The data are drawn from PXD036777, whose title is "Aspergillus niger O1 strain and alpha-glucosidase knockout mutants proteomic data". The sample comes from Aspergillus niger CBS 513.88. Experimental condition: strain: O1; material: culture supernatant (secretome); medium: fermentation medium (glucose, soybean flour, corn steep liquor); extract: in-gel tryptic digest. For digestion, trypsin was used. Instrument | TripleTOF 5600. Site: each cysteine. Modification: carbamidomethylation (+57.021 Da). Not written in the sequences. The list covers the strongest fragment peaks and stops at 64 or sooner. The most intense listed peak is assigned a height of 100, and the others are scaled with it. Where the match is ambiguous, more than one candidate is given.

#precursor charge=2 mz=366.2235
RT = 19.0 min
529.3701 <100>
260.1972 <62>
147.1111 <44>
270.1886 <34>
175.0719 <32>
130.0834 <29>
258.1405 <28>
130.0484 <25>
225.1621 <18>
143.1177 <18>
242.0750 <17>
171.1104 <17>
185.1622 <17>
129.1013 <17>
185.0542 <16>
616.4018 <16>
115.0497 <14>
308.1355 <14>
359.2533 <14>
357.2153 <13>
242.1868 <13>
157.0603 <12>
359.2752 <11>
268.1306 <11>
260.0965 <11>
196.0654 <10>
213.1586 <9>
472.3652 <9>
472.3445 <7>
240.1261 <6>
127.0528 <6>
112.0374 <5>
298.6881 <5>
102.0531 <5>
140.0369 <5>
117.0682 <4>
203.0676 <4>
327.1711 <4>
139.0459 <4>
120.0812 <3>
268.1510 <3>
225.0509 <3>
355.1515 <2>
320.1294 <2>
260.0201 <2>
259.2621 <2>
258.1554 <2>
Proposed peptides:
  DSGLVLK - 50%
  DSGLVIK - 50%
The I/L forms fit the peaks equally well.
Matched peaks for the first candidate: y1+ 147.1111, y2+ 260.1972, y3+ 359.2752, y4+ 472.3445, y5+ 529.3701, y6+ 616.4018, b2+ 203.0676, b3+ 260.0965, y1-H2O+ 129.1013, y1-NH3+ 130.0834, y2-H2O+ 242.1868, b2-H2O+ 185.0542, b3-H2O+ 242.0750, b4-H2O+ 355.1515, a2+ 175.0719, parent-H2O++ 357.2153, int. GL-CO 143.1177, int. GL 171.1104, int. LV-CO 185.1622, int. LV 213.1586, int. SGL 258.1405